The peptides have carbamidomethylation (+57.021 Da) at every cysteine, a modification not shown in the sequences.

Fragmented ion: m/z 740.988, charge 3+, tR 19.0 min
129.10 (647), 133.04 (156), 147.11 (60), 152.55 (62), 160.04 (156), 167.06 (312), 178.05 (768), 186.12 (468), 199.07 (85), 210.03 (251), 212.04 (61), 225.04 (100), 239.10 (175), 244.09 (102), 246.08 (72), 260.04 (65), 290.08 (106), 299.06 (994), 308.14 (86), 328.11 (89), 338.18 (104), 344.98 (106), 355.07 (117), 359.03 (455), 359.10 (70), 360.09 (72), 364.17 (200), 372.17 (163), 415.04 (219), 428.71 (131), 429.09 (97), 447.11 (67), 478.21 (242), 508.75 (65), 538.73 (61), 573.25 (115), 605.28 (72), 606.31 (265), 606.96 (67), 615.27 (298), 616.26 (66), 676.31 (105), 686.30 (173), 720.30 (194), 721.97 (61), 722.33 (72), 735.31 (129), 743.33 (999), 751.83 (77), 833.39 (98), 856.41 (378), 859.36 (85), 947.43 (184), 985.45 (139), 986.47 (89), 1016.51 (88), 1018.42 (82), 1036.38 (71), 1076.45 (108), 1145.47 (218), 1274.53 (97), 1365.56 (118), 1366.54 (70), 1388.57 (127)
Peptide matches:
#1 GKTGCTDINECEIGAHNCGK | 99%
Calculated monoisotopic mass: 2219.9358 Da | Share of listed intensity explained: 52% | Cleavages seen: 15 of 19 | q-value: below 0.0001 | Protein's organism: Homo sapiens
Labelled peaks: y1 147.11 | y3 364.17 | y4 478.21 | y5 615.27 | y5++ 308.14 | y6 686.30 | y7 743.33 | y7++ 372.17 | y8 856.41 | y8++ 428.71 | y9 985.45 | y10 1145.47 | y10++ 573.25 | y11 1274.53 | y12 1388.57 | y15++ 859.36 | y18++ 1018.42 | b2 186.12 | b6 605.28 | b7 720.30 | b8 833.39 | b9 947.43 | b10 1076.45 | b10++ 538.73 | b12 1365.56 | y1-H2O 129.10 | parent-NH3+++ 735.31 | int. NE 244.09 | int. EC 290.08 | immonium C(cam) 133.04

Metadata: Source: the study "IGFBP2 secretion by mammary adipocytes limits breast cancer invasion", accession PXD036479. The origin of the sample is Homo sapiens. Conditions of this sample: material: conditioned medium; extract: GFP-trap immunoprecipitation after DTBP cross-linking. The sample was digested using trypsin. Spectra were acquired by HCD fragmentation; the instrument was Q Exactive HF.